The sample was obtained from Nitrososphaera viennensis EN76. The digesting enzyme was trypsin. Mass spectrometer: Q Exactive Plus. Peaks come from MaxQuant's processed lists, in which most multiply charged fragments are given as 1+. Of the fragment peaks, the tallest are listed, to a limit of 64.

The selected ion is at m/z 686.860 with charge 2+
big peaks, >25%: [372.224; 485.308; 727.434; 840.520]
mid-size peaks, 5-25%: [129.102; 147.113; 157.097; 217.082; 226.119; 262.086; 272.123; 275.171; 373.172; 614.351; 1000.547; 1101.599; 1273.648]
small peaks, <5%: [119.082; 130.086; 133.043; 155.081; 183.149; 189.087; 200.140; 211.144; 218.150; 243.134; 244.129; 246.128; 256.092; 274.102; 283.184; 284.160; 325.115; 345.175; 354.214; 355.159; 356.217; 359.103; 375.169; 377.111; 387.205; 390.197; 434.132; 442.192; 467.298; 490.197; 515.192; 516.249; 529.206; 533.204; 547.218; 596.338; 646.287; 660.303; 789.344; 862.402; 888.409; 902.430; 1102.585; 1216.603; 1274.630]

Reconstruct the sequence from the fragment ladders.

Neutral precursor mass: 1371.705 Da, from m/z 686.860 at charge 2+.

For the y series, read from the C-terminus and start from water plus a proton (19.018):
y1 147.113: +128.095 = K
y2 218.150: +71.037 = A
y3 275.171: +57.021 = G
y4 372.224: +97.053 = P
y5 485.308: +113.084 = L/I
y6 614.351: +129.043 = E
y7 727.434: +113.083 = L/I
y8 840.520: +113.086 = L/I
y9 1000.547: +160.027 = C(+57.02)
y10 1101.599: +101.052 = T
y12 1273.648: +172.049 = tentatively D + G, order unknown
Last y ion to whole peptide (MH+): 99.06 = V

b ions in order from the N-terminus, measured from a proton (1.007):
b ion 157.097: +156.090 = tentatively R, or G + V, order unknown
b ion 272.123: +115.026 = D
b ion 373.172: +101.049 = T
b ion 533.204: +160.032 = C(+57.02)
b ion 646.287: +113.083 = L/I
b ion 888.409: +242.122 = tentatively E + L/I, or K + N, order unknown

Joining the ladders at b 157.097 and y 1273.648: 57.02 = G

The matched peptide reads VGDTC[+57.0215]LLELPGAK and has a calculated mass of 1371.707 Da. The masses do not tell L from I, so that choice is not read from the ladders.

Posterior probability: 0.99
Matched peaks: 129.102 -> a2, 130.086 -> y1-17, 133.043 -> immonium C(cam), 147.113 -> y1, 155.081 -> PG internal, 157.097 -> b2, 183.149 -> LP-28 internal, 189.087 -> DT-28 internal, 200.140 -> y2-18, 211.144 -> LP internal, 217.082 -> DT internal, 218.150 -> y2, 226.119 -> PGA internal, 243.134 -> LE internal, 244.129 -> a3, 256.092 -> GDT-18 internal, 262.086 -> TC[+57.0215] internal, 272.123 -> b3, 274.102 -> GDT internal, 275.171 -> y3, 345.175 -> a4, 354.214 -> y4-18, 355.159 -> b4-18, 356.217 -> LLE internal, 359.103 -> DTC[+57.0215]-18 internal, 372.224 -> y4, 373.172 -> b4, 375.169 -> TC[+57.0215]L internal, 377.111 -> DTC[+57.0215] internal, 387.205 -> C[+57.0215]LL internal, 434.132 -> GDTC[+57.0215] internal, 485.308 -> y5, 490.197 -> DTC[+57.0215]L internal, 515.192 -> b5-18, 516.249 -> C[+57.0215]LLE internal, 533.204 -> b5, 596.338 -> y6-18, 614.351 -> y6, 646.287 -> b6, 727.434 -> y7, 840.520 -> y8, 888.409 -> b8, 1000.547 -> y9, 1101.599 -> y10, 1273.648 -> y12